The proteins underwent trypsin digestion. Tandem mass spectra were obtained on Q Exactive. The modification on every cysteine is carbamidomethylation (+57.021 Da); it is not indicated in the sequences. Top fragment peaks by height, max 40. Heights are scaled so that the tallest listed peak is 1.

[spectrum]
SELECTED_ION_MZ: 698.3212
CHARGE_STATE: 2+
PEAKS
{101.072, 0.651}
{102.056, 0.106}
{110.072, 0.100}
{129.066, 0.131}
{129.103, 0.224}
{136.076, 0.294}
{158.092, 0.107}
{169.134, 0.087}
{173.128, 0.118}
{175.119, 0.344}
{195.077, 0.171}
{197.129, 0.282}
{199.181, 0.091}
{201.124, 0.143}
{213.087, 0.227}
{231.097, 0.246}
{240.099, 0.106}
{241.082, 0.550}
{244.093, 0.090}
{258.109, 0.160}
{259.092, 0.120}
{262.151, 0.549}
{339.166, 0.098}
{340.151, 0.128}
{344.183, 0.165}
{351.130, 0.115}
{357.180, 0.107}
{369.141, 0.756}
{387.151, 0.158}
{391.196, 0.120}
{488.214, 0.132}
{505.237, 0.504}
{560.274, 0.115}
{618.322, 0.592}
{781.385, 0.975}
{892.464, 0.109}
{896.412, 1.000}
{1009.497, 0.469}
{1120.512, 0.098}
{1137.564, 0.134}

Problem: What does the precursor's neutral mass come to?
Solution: 1394.628 Da, obtained as 2 × (m/z − 1.00728).

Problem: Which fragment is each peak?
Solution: 175.119 = y1; 262.151 = y2; 391.196 = y3; 505.237 = y4; 618.322 = y5; 781.385 = y6; 896.412 = y7; 1009.497 = y8; 1137.564 = y9; 259.092 = b2; 387.151 = b3; 158.092 = y1-NH3; 488.214 = y4-NH3; 560.274 = y9-H2O(2+); 241.082 = b2-H2O; 369.141 = b3-H2O; 102.056 = a1; 231.097 = a2; 240.099 = internal-EQ-H2O; 244.093 = internal-NE; 258.109 = internal-EQ; 357.180 = internal-QLD; 101.072 = imm. Q; 136.076 = imm. Y

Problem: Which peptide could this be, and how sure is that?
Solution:
* EEQLDYLNESR (confidence 0.99)

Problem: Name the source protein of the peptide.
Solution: Heat shock protein 80 (hsp80, Q1K7L5), residues 180 to 190.

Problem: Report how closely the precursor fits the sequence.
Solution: With a calculated m/z of 698.3230, the error comes to -2.5 ppm.